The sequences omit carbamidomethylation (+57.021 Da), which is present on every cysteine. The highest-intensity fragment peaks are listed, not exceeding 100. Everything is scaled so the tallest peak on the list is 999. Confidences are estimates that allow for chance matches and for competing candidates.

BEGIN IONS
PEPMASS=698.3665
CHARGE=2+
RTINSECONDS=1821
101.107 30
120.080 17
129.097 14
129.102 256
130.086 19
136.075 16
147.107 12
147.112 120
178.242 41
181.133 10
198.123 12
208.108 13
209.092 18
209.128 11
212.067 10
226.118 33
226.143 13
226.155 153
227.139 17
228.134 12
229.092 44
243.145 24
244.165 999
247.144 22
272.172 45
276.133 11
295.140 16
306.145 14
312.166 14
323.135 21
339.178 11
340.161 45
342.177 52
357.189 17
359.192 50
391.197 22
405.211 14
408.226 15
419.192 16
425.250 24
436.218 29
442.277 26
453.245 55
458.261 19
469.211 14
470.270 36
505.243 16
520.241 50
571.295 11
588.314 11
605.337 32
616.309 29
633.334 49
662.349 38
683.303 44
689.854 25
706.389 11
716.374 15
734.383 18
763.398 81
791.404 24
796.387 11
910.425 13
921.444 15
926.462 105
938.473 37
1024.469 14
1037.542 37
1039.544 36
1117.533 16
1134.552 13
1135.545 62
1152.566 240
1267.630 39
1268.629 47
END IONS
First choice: KNNLYTGFVDPK
Confidence: 0.99
Molecular formula: C64H98N16O19 | Bond coverage: 11 of 11 | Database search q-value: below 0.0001 | Order taken from the database: none
Explained peaks: 101.11 -> a1 | 120.08 -> F immonium | 129.10 -> y1-H2O | 130.09 -> y1-NH3 | 136.08 -> Y immonium | 147.11 -> y1 | 226.12 -> b2-NH3 | 226.16 -> y2-H2O | 227.14 -> y2-NH3 | 228.13 -> internal NL | 229.09 -> internal NN | 243.15 -> b2 | 244.17 -> y2 | 247.14 -> internal FV | 306.15 -> internal TGF | 339.18 -> b3-H2O | 340.16 -> b3-NH3 | 342.18 -> internal NNL | 357.19 -> b3 | 359.19 -> y3 | 391.20 -> internal NLY | 405.21 -> internal TGFV | 419.19 -> internal GFVD | 442.28 -> a4 | 453.25 -> b4-NH3 | 458.26 -> y4 | 469.21 -> internal YTGF | 470.27 -> b4 | 505.24 -> internal NNLY | 605.34 -> a5 | 616.31 -> b5-NH3 | 633.33 -> b5 | 662.35 -> y6 | 689.85 -> parent-NH3^2+ | 706.39 -> a6 | 716.37 -> b6-H2O | 734.38 -> b6 | 763.40 -> y7 | 791.40 -> b7 | 921.44 -> b8-NH3 | 926.46 -> y8 | 938.47 -> b8 | 1037.54 -> b9 | 1039.54 -> y9 | 1134.55 -> b10-H2O | 1135.55 -> b10-NH3 | 1152.57 -> b10 | 1267.63 -> y11 | 1268.63 -> y11 isotope

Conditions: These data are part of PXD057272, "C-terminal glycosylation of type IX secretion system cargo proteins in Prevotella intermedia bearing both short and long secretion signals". Species of origin: Prevotella intermedia ATCC 25611 = DSM 20706. Recorded for this sample: strain: ATCC 25611; medium: brain-heart infusion and tryptic soy broth with hemin, vitamin K and cysteine; time: 24 h growth. Digestion was done with trypsin. Measured on Orbitrap Fusion Lumos.